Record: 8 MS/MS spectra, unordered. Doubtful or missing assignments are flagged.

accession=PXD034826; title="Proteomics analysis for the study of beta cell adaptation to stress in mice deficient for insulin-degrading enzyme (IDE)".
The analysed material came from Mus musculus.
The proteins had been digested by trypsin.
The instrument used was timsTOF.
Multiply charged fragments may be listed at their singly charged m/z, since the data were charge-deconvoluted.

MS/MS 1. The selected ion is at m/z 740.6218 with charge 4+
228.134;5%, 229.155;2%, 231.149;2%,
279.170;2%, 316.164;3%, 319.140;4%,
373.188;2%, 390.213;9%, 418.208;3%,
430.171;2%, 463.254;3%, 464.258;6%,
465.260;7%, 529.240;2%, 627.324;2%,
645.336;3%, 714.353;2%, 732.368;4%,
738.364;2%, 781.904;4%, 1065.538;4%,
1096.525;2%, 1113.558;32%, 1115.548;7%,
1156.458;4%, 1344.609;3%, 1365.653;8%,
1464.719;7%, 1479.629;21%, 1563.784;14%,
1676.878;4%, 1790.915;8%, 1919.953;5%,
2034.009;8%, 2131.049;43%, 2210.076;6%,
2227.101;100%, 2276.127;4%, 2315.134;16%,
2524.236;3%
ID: GFGGVQVSPPNENIVVHN[Deamidated]PSRPWWER, probable, 95%
Error: +1.9 ppm
Cleavages seen: 13 of 25
Matched peaks:
y17	2131.049
y8	1113.558
y19	2315.134
y12	1563.784
a5	390.213
y16	2034.009
y14	1790.915
y10	1365.653
y11	1464.719
y18-H2O	2210.076
int. VQ	228.134
y15	1919.953
b8	732.368
b4	319.140
y13	1676.878
b5	418.208
y21-H2O	2524.236
b7	645.336
y8-NH3	1096.525
b7-H2O	627.324
b8-H2O	714.353
b6-NH3	529.240

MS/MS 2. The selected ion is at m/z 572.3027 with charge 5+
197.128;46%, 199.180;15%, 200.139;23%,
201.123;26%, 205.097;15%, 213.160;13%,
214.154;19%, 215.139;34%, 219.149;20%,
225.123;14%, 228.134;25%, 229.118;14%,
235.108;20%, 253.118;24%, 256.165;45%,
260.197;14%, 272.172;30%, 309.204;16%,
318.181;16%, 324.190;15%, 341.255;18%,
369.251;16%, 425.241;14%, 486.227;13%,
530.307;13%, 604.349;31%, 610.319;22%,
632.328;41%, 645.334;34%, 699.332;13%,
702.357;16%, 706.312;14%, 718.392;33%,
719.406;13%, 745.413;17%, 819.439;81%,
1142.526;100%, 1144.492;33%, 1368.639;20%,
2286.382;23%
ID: QIDFWKPDSATQVKPLTTVD[Carbamidomethyl]FHVK, outside chance, 10%; or QIDFWKPD[Carbamidomethyl]SATQVKPLTTVDFHVK, outside chance, 5%; or QIDFWK[Carbamidomethyl]PDSATQVKPLTTVDFHVK, outside chance, 5%; or QIDFWKPDSATQVK[Carbamidomethyl]PLTTVDFHVK, outside chance, 5%
These differ only in where the modification sits.
Matched peaks (top candidate):
a2	214.154
y5	702.357
b2-NH3	225.123
b4-H2O	486.227
y4	530.307

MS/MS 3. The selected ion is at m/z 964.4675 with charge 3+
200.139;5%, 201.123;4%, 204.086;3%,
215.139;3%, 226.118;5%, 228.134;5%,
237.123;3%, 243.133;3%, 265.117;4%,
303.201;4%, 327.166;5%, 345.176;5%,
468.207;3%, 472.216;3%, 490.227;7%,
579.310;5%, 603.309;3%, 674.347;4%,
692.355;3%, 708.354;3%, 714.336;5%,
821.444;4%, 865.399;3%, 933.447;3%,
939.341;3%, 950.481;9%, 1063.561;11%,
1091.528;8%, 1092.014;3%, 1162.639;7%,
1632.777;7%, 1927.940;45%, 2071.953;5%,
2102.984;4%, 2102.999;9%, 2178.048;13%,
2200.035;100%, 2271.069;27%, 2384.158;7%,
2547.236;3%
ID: GSVTYIAPPGNYDASDVVLELEFEGVK plus a sodium ion in place of a proton (+21.982 Da), site not determined, uncertain, 40%
Matched peaks:
y20	2200.035
y21	2271.069
y9	1063.561
y8	950.481
y20-H2O++	1091.528
b5-H2O	490.227
y10	1162.639
y22	2384.158
b3-H2O	226.118
b4-H2O	327.166
b4	345.176
y5	579.310
int. VT	201.123
y3	303.201
y7	821.444
b7-H2O	674.347
int. TY	265.117
y19	2102.984
y6	708.354
y20-NH3++	1092.014
y23	2547.236
y8-NH3	933.447
int. TY-CO	237.123
int. LE	243.133
b6-H2O	603.309
int. LE-CO	215.139
b7	692.355

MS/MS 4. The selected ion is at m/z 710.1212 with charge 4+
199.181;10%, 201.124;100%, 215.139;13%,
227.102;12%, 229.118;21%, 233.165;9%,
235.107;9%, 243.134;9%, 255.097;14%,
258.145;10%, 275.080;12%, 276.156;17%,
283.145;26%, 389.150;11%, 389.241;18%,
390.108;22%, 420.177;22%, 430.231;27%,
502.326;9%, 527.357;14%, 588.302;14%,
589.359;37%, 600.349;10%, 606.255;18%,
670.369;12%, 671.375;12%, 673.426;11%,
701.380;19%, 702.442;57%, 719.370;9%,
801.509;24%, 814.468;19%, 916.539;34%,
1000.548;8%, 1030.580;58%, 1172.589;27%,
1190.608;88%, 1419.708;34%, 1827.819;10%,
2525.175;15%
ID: no reliable match

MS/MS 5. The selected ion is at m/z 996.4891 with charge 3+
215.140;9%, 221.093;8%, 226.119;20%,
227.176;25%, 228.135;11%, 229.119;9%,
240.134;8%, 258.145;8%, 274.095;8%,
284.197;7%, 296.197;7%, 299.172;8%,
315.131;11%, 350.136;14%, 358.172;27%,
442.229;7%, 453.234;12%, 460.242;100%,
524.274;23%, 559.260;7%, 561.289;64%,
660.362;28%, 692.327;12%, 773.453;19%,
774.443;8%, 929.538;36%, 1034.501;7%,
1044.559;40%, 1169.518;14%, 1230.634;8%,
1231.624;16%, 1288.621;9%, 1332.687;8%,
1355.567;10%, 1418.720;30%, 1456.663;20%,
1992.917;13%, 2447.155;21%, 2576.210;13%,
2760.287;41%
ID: ILGQEGDASYLASEISTWDGVIVTPSEK and a sodium ion in place of a proton (+21.982 Da), position not fixed by the fragments, uncertain, 40%
Matched peaks:
y4	460.242
y5	561.289
y10	1044.559
y9	929.538
y13	1418.720
y6	660.362
b2	227.176
b5-NH3	524.274
y23	2447.155
b14	1456.663
y7	773.453
y24	2576.210
int. GQE	315.131
y24++	1288.621
int. LGQ	299.172
y2-H2O	258.145
y11	1230.634
y4-H2O	442.229
b3	284.197

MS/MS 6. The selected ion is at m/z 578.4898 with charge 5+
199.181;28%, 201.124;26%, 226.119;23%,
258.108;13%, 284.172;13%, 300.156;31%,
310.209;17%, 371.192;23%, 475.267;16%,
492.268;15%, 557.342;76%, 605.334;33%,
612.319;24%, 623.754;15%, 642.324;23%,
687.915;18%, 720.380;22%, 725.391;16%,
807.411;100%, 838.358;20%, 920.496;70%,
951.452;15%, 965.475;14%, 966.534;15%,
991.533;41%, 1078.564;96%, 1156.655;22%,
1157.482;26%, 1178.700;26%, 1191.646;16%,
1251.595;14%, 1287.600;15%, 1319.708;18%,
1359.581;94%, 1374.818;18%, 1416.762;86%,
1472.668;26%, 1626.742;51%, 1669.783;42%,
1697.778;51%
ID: IADALASAAGHLDDLPGALSALSDLHAHK, carrying a calcium ion in place of two protons (+37.947 Da) at an undetermined site, probable, 90%
Matched peaks:
y7	807.411
y10	1078.564
b14	1359.581
y14	1416.762
y8	920.496
b18	1697.778
b17	1626.742
a18	1669.783
y9	991.533
b3	300.156
b15	1472.668
int. LS	201.124
int. PGA	226.119
b4	371.192
y6	720.380
y13	1319.708
y11	1191.646
y4	492.268
y2	284.172
int. ADA	258.108

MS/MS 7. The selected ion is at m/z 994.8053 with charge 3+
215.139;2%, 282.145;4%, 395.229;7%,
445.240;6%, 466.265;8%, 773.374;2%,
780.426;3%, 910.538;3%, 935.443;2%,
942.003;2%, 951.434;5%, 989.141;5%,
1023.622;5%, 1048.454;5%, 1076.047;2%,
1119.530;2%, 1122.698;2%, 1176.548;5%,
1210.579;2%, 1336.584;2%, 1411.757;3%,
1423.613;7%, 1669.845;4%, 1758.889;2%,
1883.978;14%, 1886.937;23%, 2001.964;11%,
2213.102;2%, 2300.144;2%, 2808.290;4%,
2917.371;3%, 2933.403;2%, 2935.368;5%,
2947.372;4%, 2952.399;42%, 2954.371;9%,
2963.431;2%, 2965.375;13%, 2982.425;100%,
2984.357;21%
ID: no confident match

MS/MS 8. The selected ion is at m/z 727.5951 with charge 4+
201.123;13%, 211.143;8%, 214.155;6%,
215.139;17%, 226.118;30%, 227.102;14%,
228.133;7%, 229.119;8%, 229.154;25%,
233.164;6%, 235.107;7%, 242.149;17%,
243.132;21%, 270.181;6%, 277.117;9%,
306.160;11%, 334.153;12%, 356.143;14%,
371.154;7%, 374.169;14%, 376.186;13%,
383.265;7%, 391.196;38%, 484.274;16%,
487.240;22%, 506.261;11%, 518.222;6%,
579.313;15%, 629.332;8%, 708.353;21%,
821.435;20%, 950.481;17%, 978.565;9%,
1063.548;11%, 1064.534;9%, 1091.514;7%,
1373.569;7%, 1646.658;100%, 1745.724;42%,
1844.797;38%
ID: GSVTYIAPPGNYDASDVVLELEFEGVK with a calcium ion in place of two protons (+37.947 Da); the site is not settled, uncertain, 40%
Matched peaks:
b16	1646.658
b17	1745.724
b18	1844.797
b3-H2O	226.118
y2-NH3	229.154
int. LE	243.132
y6	708.353
y7	821.435
int. LE-CO	215.139
y8	950.481
y5	579.313
int. VT	201.123
y9	1063.548
int. EF	277.117
b13	1373.569